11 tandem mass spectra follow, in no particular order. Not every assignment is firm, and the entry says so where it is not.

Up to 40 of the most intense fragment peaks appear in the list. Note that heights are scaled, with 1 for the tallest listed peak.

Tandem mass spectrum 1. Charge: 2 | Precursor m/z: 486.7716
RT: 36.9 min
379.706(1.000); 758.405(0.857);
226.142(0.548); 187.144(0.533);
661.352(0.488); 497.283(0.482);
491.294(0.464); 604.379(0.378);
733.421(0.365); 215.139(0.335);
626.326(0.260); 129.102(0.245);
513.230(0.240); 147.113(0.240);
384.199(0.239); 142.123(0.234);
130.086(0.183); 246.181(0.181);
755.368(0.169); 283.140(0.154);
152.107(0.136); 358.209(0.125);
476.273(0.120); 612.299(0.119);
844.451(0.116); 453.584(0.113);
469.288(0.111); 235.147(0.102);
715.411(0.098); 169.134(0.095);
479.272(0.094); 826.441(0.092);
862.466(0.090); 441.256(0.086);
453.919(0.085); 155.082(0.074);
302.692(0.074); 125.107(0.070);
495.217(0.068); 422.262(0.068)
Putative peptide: LTPGQTEVK, high
PTMs: none
Order taken from the database: L1-T2, G4-Q5, T6-E7
Labelled peaks: 379.706 y7(2+) | 758.405 y7 | 187.144 a2 | 661.352 y6 | 215.139 b2 | 129.102 y1-18 | 513.230 internal PGQTE | 147.113 y1 | 130.086 y1-17 | 246.181 y2 | 283.140 internal PGQ | 476.273 y4 | 612.299 internal PGQTEV | 155.082 internal PG

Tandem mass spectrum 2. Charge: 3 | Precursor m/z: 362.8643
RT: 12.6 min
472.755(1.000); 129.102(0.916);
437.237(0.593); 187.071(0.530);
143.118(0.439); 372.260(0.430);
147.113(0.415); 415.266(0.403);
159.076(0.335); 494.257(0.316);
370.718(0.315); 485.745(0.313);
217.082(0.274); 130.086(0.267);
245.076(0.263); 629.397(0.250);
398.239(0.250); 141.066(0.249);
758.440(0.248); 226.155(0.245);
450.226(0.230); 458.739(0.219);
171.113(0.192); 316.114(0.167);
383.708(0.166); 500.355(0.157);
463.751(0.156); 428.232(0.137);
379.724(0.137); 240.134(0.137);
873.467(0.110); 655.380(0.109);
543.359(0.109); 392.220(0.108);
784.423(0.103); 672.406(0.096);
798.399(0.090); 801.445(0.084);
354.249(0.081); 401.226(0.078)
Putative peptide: (+43.01)-VADEEKPKK, fairly high
PTMs: carbamylation on the N-terminus
Order taken from the database: P7-K8
Labelled peaks: 472.755 y8(2+) | 129.102 y1-18 | 437.237 y7(2+) | 372.260 y3 | 147.113 y1 | 370.718 y6-18(2+) | 130.086 y1-17 | 629.397 y5 | 758.440 y6 | 316.114 internal ADE | 500.355 y4 | 463.751 y8-18(2+) | 428.232 y7-18(2+) | 379.724 y6(2+) | 873.467 y7 | 354.249 y3-18

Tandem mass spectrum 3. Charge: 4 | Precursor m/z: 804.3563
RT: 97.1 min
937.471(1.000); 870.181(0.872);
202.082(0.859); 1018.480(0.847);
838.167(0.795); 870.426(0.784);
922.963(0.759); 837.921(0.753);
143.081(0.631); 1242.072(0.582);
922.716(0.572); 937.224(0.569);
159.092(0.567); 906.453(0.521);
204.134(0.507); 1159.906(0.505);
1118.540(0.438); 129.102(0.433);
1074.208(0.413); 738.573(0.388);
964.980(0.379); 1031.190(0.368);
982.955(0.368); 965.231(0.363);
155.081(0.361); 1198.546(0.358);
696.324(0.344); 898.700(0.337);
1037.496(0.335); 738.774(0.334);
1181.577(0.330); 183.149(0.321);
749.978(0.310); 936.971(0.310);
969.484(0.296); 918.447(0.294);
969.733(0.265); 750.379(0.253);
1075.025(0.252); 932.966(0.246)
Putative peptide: SNTEGGWSC(+57.02)SLAEYIRHNDMPIYEAADK, fairly high
PTMs: carbamidomethylation on C9
Order taken from the database: S1-N2, T3-W7, Y14-D19, P21-I22, Y23-K28
Labelled peaks: 202.082 b2 | 1018.480 y17(2+) | 1242.072 y21(2+) | 159.092 imm. W | 906.453 y8 | 1118.540 y19(2+) | 129.102 y1-18 | 982.955 y16(2+) | 1198.546 y20(2+) | 696.324 y6 | 1037.496 y9 | 918.447 y15(2+) | 1075.025 y18(2+)

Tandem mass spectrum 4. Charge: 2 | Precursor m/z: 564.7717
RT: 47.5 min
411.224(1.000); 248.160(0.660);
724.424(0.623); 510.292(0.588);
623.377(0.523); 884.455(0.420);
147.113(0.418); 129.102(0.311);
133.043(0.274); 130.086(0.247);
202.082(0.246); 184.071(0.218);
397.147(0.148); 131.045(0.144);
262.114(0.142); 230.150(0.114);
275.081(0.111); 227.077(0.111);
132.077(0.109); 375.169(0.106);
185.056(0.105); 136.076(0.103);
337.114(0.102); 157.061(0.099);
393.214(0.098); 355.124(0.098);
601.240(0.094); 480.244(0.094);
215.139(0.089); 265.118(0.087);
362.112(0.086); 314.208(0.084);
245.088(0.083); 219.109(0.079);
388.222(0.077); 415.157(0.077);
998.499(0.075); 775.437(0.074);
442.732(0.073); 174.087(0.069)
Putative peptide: (+43.01)-SNC(+57.02)TLVYTK, fairly high
PTMs: carbamylation on the N-terminus and carbamidomethylation on C3
Order taken from the database: none
Labelled peaks: 411.224 y3 | 248.160 y2 | 724.424 y6 | 510.292 y4 | 623.377 y5 | 884.455 y7 | 147.113 y1 | 129.102 y1-18 | 133.043 imm. C(cam) | 130.086 y1-17 | 131.045 b1 | 230.150 y2-18 | 275.081 internal NC(+57.02) | 227.077 b2-18 | 375.169 internal C(+57.02)TL | 136.076 imm. Y | 393.214 y3-18 | 601.240 b5-18 | 215.139 internal TL | 265.118 internal YT | 314.208 internal TLV | 245.088 b2 | 998.499 y8 | 442.732 y7(2+)

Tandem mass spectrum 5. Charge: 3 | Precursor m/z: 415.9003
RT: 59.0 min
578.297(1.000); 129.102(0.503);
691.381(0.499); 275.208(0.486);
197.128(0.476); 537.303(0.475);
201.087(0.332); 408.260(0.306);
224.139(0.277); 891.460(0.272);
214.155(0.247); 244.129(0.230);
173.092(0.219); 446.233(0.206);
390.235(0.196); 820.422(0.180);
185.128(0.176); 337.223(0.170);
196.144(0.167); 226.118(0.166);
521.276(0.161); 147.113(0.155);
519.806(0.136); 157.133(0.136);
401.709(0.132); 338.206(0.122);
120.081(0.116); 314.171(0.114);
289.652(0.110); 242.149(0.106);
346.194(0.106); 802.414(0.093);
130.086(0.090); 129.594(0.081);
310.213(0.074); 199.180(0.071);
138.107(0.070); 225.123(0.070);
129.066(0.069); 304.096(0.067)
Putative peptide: QLIAELGMDKK, high
PTMs: none
Order taken from the database: Q1-L2
Labelled peaks: 578.297 y5 | 129.102 y1-18 | 691.381 y6 | 275.208 y2 | 537.303 b5-18 | 201.087 internal AE | 408.260 b4-18 | 224.139 b2-18 | 891.460 y8 | 214.155 a2 | 244.129 internal DK | 173.092 internal AE-28 | 446.233 y8(2+) | 390.235 y3 | 820.422 y7 | 185.128 internal IA | 337.223 b3-18 | 521.276 y4 | 147.113 y1 | 157.133 internal IA-28 | 401.709 y7-18(2+) | 338.206 b3-17 | 314.171 internal IAE | 289.652 y5(2+) | 242.149 b2 | 346.194 y6(2+) | 802.414 y7-18 | 130.086 y1-17 | 129.594 y2-17(2+) | 138.107 y2(2+) | 225.123 b2-17 | 304.096 internal GMD

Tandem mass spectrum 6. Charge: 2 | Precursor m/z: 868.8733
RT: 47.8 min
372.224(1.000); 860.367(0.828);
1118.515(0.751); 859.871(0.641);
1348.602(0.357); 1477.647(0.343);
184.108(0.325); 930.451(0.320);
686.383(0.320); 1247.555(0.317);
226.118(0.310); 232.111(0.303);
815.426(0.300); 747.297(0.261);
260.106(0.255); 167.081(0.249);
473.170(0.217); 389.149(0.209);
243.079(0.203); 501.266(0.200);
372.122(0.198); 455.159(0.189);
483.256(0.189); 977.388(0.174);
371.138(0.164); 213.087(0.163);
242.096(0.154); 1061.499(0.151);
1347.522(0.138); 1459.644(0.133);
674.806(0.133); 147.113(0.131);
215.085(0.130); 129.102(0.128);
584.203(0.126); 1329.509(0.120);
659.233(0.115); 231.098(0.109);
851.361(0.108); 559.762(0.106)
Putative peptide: QMETEGMDEGKEPQK, high
PTMs: none
Order taken from the database: Q1-M2, G10-K11, P13-Q14
Labelled peaks: 372.224 y3 | 860.367 precursor-17(2+) | 1118.515 y10 | 859.871 precursor-18(2+) | 1348.602 y12 | 1477.647 y13 | 930.451 y8 | 686.383 y6 | 1247.555 y11 | 226.118 internal PQ | 232.111 a2 | 815.426 y7 | 260.106 b2 | 473.170 b4-17 | 389.149 b3 | 243.079 b2-17 | 501.266 y4 | 372.122 b3-17 | 483.256 y4-18 | 371.138 b3-18 | 213.087 internal ET-18 | 242.096 b2-18 | 1061.499 y9 | 1347.522 b12-18 | 1459.644 y13-18 | 674.806 y12(2+) | 147.113 y1 | 129.102 y1-18 | 659.233 b6-17 | 231.098 internal ET | 559.762 y10(2+)

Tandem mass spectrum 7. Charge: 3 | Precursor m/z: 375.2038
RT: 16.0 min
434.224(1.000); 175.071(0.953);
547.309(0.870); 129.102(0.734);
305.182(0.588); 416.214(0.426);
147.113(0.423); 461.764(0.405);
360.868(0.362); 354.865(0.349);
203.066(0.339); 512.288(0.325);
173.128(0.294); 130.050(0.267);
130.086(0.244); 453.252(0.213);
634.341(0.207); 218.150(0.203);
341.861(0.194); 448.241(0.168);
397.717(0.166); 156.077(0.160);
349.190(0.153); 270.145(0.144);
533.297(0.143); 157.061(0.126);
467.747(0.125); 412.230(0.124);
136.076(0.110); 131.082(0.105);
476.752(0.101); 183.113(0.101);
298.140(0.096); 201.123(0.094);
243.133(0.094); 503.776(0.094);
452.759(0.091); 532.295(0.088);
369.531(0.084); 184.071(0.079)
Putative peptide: (+43.01)-GTVRYSRNK, medium
Labelled peaks: 129.102 y1-18 | 147.113 y1 | 461.764 y7(2+) | 512.288 y8(2+) | 130.086 y1-17 | 453.252 y7-17(2+) | 341.861 y8(3+) | 412.230 y6(2+) | 136.076 imm. Y | 131.082 y2(2+) | 503.776 y8-17(2+) | 452.759 y7-18(2+) | 369.531 precursor-17(3+) | 184.071 b2-18

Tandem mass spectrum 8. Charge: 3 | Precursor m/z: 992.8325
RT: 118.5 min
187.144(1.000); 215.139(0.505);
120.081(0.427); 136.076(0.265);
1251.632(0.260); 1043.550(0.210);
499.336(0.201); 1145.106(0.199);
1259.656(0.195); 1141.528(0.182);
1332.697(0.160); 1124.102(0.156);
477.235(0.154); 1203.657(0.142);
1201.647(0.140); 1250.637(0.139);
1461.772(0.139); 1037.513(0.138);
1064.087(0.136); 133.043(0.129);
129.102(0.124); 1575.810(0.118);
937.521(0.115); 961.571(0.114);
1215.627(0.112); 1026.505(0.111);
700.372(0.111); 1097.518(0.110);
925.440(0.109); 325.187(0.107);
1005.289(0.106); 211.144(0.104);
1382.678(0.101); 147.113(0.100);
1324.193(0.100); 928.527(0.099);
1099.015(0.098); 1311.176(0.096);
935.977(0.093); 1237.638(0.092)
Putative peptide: TLFDLYNDRLPINFLDTSATS(+79.97)PVRK, medium; TLFDLYNDRLPINFLDTS(+79.97)ATSPVRK, very low
Labelled peaks for the first candidate: 187.144 a2 | 215.139 b2 | 120.081 imm. F | 136.076 imm. Y | 1251.632 b10 | 1043.550 y10-98 | 499.336 y4 | 1145.106 y20-98(2+) | 1141.528 y10 | 1332.697 y23-98(2+) | 477.235 b4 | 1201.647 y21-98(2+) | 1250.637 y21(2+) | 1461.772 b12 | 129.102 y1-18 | 1575.810 b13 | 1026.505 y9 | 700.372 internal PINFLD | 925.440 y8 | 325.187 internal PIN | 211.144 internal LP | 147.113 y1 | 928.527 y9-98

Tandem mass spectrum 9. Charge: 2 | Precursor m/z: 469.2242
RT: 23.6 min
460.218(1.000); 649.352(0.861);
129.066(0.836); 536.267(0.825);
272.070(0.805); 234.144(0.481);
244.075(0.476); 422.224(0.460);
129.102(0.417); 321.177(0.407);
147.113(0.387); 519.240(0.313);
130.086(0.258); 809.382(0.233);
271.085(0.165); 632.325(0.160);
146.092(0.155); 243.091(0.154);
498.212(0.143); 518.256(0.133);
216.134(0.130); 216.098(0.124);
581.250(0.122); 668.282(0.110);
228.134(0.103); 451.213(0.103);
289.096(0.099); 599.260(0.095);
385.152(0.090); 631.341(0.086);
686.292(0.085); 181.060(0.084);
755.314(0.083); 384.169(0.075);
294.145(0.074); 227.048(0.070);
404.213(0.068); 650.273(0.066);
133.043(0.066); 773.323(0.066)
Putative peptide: QC(+57.02)LNTSSK, high
PTMs: carbamidomethylation on C2
Order taken from the database: none
Labelled peaks: 460.218 precursor-18(2+) | 649.352 y6 | 536.267 y5 | 272.070 b2-17 | 234.144 y2 | 422.224 y4 | 129.102 y1-18 | 321.177 y3 | 147.113 y1 | 519.240 y5-17 | 130.086 y1-17 | 809.382 y7 | 271.085 b2-18 | 632.325 y6-17 | 498.212 b4-18 | 518.256 y5-18 | 216.134 y2-18 | 216.098 internal NT | 228.134 internal LN | 289.096 b2 | 599.260 b5-18 | 385.152 b3-17 | 631.341 y6-18 | 686.292 b6-18 | 384.169 b3-18 | 404.213 y4-18 | 133.043 imm. C(cam) | 773.323 b7-18

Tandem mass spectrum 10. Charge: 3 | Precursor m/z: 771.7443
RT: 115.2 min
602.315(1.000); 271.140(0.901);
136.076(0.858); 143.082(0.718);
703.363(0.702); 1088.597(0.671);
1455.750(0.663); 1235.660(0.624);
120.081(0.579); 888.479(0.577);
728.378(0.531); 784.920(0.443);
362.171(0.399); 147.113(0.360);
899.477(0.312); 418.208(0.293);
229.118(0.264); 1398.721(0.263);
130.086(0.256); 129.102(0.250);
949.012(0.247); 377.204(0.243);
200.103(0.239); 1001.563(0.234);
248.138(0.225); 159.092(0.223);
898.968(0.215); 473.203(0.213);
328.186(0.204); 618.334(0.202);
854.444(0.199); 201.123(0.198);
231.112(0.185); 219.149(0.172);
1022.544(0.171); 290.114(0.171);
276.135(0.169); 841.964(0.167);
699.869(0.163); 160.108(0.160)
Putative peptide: AAQFVDLLGYFSLK(+57.02)TPQTEK, fairly high
PTMs: carbamidomethylation on K14
Order taken from the database: D6-L7, P16-Q17, T18-E19
Labelled peaks: 602.315 y5 | 271.140 b3 | 136.076 imm. Y | 143.082 b2 | 703.363 y6 | 1088.597 y9 | 1455.750 y12 | 1235.660 y10 | 120.081 imm. F | 888.479 y7 | 728.378 y12(2+) | 784.920 y13(2+) | 362.171 internal FVD | 147.113 y1 | 899.477 y15(2+) M+1 | 418.208 b4 | 229.118 internal DL | 1398.721 y11 | 130.086 y1-17 | 129.102 y1-18 | 377.204 y3 | 200.103 internal AQ | 1001.563 y8 | 248.138 internal QF-28 | 898.968 y15(2+) | 328.186 internal VDL | 618.334 y10(2+) | 201.123 internal SL | 276.135 internal QF | 699.869 y11(2+)

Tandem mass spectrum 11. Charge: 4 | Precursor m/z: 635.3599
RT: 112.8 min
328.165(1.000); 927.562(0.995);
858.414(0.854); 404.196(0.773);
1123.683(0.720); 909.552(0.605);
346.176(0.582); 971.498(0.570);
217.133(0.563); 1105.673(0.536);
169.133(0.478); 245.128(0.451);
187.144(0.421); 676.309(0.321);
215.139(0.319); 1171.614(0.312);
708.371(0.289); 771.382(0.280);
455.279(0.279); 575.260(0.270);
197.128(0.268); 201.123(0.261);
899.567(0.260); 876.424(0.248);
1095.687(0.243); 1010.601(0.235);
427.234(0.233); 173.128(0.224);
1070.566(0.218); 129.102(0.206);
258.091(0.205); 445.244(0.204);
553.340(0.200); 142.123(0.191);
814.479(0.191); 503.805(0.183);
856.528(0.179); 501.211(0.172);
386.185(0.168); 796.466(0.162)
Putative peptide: LTLTRLASAPVPFTVLS(-18.01)LTGNPC(+57.02)K, very low; LTLTRLASAPVPFTVLSLT(-18.01)GNPC(+57.02)K, very low
Labelled peaks for the first candidate: 328.165 internal PFT-18 | 927.562 b9 | 858.414 y8 | 404.196 y3 | 1123.683 b11 | 909.552 b9-18 | 346.176 internal PFT | 971.498 y9 | 217.133 internal PF-28 | 1105.673 b11-18 | 245.128 internal PF | 187.144 a2 | 676.309 y6 | 215.139 b2 | 1171.614 y11 | 708.371 y13(2+) | 771.382 y7-18 | 455.279 b9-18(2+) | 575.260 y5 | 197.128 b2-18 | 201.123 internal TV | 899.567 a9 | 1095.687 a11 | 173.128 internal TV-28 | 1070.566 y10 | 129.102 y1-18 | 258.091 internal PC(+57.02) | 445.244 internal VPFT | 553.340 b11-18(2+) | 503.805 b10-18(2+) | 856.528 b8 | 501.211 y4-17 | 386.185 y3-18

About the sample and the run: The protease here was trypsin. Tandem mass spectra were obtained on Orbitrap Exploris 480 by means of HCD fragmentation.